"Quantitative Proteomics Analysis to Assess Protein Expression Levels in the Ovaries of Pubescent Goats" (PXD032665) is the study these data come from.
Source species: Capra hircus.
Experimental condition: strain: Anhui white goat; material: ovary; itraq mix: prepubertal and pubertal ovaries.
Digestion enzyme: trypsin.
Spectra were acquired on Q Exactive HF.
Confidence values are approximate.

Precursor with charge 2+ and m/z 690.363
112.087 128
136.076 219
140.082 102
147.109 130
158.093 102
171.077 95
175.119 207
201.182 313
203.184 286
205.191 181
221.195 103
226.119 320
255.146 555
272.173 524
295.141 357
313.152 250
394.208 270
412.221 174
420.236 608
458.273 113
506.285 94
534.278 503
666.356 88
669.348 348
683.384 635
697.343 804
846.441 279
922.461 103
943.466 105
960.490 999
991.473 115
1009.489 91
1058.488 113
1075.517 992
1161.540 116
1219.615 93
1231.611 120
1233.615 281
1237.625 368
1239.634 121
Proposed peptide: [iTRAQ8plex]-DNYPQSVPR (confidence 99%)
Explained intensity: 68% | Order not fixed by the main ion series: P4-Q5
Peak identities: 112.09 immonium R-17, 136.08 immonium Y, 158.09 y1-17, 175.12 y1, 226.12 PQ internal, 255.15 y2-17, 272.17 y2, 295.14 PQS-18 internal, 313.15 PQS internal, 412.22 PQSV internal, 420.24 b1, 458.27 y4, 506.29 a2, 534.28 b2, 666.36 y6-17, 669.35 a3, 683.38 y6, 697.34 b3, 846.44 y7, 922.46 b5, 943.47 y8-17, 960.49 y8, 991.47 b6-18, 1009.49 b6